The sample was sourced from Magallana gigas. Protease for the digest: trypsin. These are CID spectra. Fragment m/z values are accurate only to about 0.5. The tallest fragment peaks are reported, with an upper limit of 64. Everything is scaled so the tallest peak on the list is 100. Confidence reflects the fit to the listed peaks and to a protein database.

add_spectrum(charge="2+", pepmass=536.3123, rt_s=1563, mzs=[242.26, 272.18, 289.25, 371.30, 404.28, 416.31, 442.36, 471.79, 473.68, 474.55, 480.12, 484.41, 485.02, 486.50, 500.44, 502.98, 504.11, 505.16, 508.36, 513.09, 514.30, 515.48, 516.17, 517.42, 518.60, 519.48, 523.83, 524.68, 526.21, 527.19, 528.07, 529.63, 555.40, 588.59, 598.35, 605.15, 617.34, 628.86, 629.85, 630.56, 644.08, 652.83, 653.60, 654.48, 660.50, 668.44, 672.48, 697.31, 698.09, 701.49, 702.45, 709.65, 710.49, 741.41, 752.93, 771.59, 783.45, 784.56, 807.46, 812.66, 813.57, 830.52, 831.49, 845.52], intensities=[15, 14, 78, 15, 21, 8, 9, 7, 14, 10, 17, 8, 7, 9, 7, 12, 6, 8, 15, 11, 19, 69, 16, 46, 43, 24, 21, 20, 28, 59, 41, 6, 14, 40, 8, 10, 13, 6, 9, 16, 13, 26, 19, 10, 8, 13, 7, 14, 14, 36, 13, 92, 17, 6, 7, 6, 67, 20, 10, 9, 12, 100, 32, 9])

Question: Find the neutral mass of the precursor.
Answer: That works out to 1070.610 Da: (m/z − 1.00728) × 2.

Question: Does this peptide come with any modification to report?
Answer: No reportable modification.

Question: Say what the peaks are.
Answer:
  289.25 y2
  404.28 y3
  517.42 y4
  630.56 y5
  701.49 y6
  830.52 y7
  242.26 b2
  371.30 b3
  442.36 b4
  555.40 b5
  668.44 b6
  783.45 b7
  272.18 y2-NH3
  500.44 y4-NH3
  527.19 precursor-H2O++
  702.45 y6 M+1
  784.56 b7 M+1
  831.49 y7 M+1

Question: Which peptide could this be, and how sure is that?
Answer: LKEALIDNR, 99%

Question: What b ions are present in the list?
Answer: b2, b3, b4, b5, b6 and b7.